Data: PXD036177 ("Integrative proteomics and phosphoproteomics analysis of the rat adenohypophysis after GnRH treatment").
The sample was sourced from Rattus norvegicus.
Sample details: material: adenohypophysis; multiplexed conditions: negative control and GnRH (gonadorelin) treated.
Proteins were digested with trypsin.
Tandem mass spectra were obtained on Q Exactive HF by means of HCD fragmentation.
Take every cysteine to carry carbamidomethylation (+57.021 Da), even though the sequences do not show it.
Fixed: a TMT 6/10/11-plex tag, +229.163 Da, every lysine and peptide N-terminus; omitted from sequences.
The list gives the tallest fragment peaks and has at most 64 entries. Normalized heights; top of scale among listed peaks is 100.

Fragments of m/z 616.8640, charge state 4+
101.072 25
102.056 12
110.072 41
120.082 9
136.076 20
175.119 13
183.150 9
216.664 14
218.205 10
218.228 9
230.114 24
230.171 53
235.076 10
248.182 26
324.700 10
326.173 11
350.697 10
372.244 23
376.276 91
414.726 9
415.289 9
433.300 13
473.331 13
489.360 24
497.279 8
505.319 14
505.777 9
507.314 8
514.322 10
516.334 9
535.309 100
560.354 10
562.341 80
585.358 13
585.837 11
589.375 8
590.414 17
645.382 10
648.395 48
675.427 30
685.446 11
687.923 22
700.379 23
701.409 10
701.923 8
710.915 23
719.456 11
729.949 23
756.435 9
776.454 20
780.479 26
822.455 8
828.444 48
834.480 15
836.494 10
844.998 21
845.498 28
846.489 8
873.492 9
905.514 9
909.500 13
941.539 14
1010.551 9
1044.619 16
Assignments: y1 (376.276) | y2 (489.360) | y3 (590.414) | y4 (719.456) | y5 (834.480) | y7 (1044.619) | y9(2+) (729.949) | y10(2+) (780.479) | y11(2+) (844.998) | b2 (372.244) | b3 (535.309) | b4 (648.395) | b5 (776.454) | b9(2+) (710.915) | b12(2+) (873.492) | y11-17(2+) (836.494) | a3 (507.314) | internal PLD (326.173) | internal TGK (516.334) | internal ETGK (645.382) | imm. Q (101.072) | imm. E (102.056) | imm. Y (136.076) | whole tag (230.171) | y11(2+) M+1 (845.498)
First choice: AAYLQETGKPLDETLK
How sure: 99%
Other contenders: none in contention
Modified residues: only the fixed ones | Elemental formula: C103[13C]12H189N22[15N]3O33 | Theoretical neutral mass: 2463.4193 Da | Bonds covered: 12 of 15 | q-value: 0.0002 | Protein's organism: Rattus norvegicus | Order taken from the database: A1-A2, G8-K9, P10-L11